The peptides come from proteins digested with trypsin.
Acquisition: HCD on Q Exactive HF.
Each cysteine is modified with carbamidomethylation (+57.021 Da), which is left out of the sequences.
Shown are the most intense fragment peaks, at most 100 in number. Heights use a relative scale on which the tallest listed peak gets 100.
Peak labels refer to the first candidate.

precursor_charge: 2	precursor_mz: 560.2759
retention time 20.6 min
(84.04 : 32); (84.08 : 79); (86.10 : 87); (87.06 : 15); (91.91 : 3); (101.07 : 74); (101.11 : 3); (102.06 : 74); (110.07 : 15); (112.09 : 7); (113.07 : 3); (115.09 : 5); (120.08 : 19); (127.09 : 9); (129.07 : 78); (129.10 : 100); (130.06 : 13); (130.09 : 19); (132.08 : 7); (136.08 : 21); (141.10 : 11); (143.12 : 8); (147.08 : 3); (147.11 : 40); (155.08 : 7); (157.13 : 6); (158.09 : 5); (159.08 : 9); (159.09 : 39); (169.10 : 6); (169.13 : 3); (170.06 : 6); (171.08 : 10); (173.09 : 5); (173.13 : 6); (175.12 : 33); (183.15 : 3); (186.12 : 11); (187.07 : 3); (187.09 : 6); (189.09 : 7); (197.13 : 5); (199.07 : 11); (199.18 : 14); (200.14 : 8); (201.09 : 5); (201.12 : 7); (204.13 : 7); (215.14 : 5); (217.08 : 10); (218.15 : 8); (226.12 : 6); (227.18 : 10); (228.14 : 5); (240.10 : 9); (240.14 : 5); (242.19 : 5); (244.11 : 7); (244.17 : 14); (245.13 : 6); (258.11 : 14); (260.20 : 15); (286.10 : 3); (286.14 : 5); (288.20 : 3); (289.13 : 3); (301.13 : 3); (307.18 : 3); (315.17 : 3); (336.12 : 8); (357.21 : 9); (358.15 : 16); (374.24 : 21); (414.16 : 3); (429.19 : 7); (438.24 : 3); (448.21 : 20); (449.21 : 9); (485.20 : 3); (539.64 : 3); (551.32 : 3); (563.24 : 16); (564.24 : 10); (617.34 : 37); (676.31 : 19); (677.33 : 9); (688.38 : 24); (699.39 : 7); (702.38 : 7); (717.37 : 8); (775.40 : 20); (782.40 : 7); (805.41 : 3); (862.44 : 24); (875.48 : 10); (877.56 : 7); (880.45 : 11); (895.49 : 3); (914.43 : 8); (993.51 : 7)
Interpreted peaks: 147.11 y1+ +K, 260.20 y2+ +I, 374.24 y3+ +N, 617.34 y5+ +GW, 688.38 y6+ +A, 862.44 y8+ +SS, 129.07 b2+ +GA, 258.11 b3+ +E, 129.10 y1-H2O+, 130.09 y1-NH3+, 242.19 y2-H2O+, 357.21 y3-NH3+, 240.10 b3-H2O+, 414.16 b5-H2O+, 485.20 b6-H2O+, 101.07 a2+, 358.15 GWN internal, 429.19 AGWN internal, 84.04 E-H2O immonium, 84.08 K-NH3 immonium, 86.10 L/I immonium, 87.06 N immonium, 101.11 K immonium, 102.06 E immonium, 159.09 W immonium
Proposed peptide: GAESSAGWNIK - confident, 99%
Formula: C48H74N14O17; Precursor mass error: +1.4 ppm; Intensity explained: 58%; Bonds covered: 7 of 10; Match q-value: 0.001; Observed mass: 1118.537 Da